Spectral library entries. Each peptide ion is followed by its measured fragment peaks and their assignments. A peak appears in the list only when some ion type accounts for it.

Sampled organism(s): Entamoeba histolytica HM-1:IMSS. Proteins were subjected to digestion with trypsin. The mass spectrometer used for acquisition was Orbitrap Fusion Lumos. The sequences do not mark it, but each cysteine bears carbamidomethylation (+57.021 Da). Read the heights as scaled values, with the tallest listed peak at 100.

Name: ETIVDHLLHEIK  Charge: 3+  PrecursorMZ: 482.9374
- Mz:552.314, ab:100, annotation:y9(2+)
- Mz:445.266, ab:76, annotation:y7(2+)
- Mz:260.197, ab:68, annotation:y2
- Mz:502.781, ab:64, annotation:y8(2+)
- Mz:639.382, ab:54, annotation:y5
- Mz:752.466, ab:53, annotation:y6
- Mz:526.298, ab:41, annotation:y4
- Mz:213.087, ab:37, annotation:b2-H2O
- Mz:479.259, ab:32, annotation:internal DHLL
- Mz:352.162, ab:31, annotation:internal VDH
- Mz:389.240, ab:27, annotation:y3
- Mz:609.362, ab:27, annotation:y10(2+) isotope
- Mz:380.193, ab:26, annotation:internal LHE
- Mz:543.812, ab:25, annotation:y9-H2O(2+) isotope
- Mz:203.103, ab:24, annotation:a2
- Mz:608.855, ab:22, annotation:y10(2+)
- Mz:371.229, ab:22, annotation:y3-H2O
- Mz:493.278, ab:22, annotation:internal LLHE
- Mz:543.309, ab:20, annotation:y9-H2O(2+)
- Mz:366.178, ab:20, annotation:internal DHL
- Mz:231.098, ab:17, annotation:b2
Chance of being right: 99%

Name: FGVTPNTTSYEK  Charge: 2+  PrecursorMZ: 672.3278
- Mz:939.441, ab:100, annotation:y8
- Mz:205.097, ab:41, annotation:b2
- Mz:1040.489, ab:35, annotation:y9
- Mz:147.113, ab:25, annotation:y1
- Mz:470.225, ab:24, annotation:y8(2+)
- Mz:258.145, ab:20, annotation:y2-H2O
- Mz:405.213, ab:17, annotation:b4
- Mz:304.166, ab:17, annotation:b3
- Mz:728.346, ab:13, annotation:y6
- Mz:842.388, ab:13, annotation:y7
- Mz:387.203, ab:12, annotation:b4-H2O
- Mz:526.252, ab:12, annotation:y4
- Mz:520.748, ab:10, annotation:y9(2+)
- Mz:627.300, ab:10, annotation:y5
- Mz:1196.579, ab:9, annotation:y11
- Mz:177.103, ab:7, annotation:a2
- Mz:921.433, ab:5, annotation:y8-H2O
- Mz:313.151, ab:5, annotation:internal TPN
- Mz:276.155, ab:5, annotation:y2
- Mz:439.219, ab:5, annotation:y3
- Mz:663.817, ab:5, annotation:prec-NH3(2+)
- Mz:461.715, ab:5, annotation:y8-NH3(2+)
Chance of being right: 99%